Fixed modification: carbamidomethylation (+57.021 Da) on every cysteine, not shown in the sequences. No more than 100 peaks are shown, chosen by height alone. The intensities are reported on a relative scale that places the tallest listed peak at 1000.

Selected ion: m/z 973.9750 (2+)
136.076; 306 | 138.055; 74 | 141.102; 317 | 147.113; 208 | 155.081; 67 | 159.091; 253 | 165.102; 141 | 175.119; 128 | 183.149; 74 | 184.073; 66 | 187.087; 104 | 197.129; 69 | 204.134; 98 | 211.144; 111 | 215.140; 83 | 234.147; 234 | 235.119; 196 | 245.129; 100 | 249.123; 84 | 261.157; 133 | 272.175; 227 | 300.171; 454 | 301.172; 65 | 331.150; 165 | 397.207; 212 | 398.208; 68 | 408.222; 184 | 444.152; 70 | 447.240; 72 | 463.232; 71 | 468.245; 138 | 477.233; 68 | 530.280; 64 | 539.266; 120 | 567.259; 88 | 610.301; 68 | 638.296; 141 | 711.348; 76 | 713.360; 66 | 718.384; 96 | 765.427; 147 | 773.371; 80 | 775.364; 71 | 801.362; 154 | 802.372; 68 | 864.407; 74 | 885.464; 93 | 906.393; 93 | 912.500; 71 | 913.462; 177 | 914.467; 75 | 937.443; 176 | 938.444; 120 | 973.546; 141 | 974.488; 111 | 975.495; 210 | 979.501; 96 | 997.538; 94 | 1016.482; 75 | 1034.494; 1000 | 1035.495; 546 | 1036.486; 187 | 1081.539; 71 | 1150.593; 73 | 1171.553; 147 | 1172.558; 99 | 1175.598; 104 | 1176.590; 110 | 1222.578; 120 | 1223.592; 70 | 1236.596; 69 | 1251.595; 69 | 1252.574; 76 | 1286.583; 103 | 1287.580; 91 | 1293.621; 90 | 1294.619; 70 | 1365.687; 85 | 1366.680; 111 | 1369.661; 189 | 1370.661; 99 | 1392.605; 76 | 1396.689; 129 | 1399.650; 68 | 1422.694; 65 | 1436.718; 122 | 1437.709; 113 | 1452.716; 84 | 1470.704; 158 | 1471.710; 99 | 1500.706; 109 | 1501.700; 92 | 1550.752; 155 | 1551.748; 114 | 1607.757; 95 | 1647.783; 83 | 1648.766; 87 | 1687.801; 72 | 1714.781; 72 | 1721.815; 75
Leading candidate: LWFTLDHPPEGWAYSK
Confidence in the match: very high
Not ruled out: none in contention
Molecular formula: C95H127N21O24; Precursor error: -0.4 ppm; Share of listed intensity explained: 49%; Cleavages seen: 13 of 15; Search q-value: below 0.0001
Fragment ions: 136.08 = imm. Y; 147.11 = y1; 159.09 = imm. W; 234.15 = y2; 272.18 = a2; 300.17 = b2; 301.17 = b2 isotope; 397.21 = y3; 398.21 = y3 isotope; 447.24 = b3; 463.23 = internal LDHP; 468.25 = y4; 477.23 = internal FTLD; 530.28 = b4-H2O; 567.26 = internal PPEGW; 638.30 = internal PPEGWA; 711.35 = y6; 885.46 = a7; 913.46 = b7; 914.47 = b7 isotope; 937.44 = y8; 938.44 = y8 isotope; 1016.48 = y9-H2O; 1034.49 = y9; 1035.50 = y9 isotope; 1171.55 = y10; 1172.56 = y10 isotope; 1236.60 = b10; 1286.58 = y11; 1287.58 = y11 isotope; 1293.62 = b11; 1294.62 = b11 isotope; 1399.65 = y12; 1500.71 = y13; 1501.70 = y13 isotope; 1550.75 = b13; 1551.75 = b13 isotope; 1647.78 = y14

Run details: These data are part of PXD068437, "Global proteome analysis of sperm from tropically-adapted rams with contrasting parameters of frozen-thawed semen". The sample comes from Ovis aries. Sample details: strain: hair sheep. The digest was prepared with trypsin. The measurements were made on Q Exactive Plus.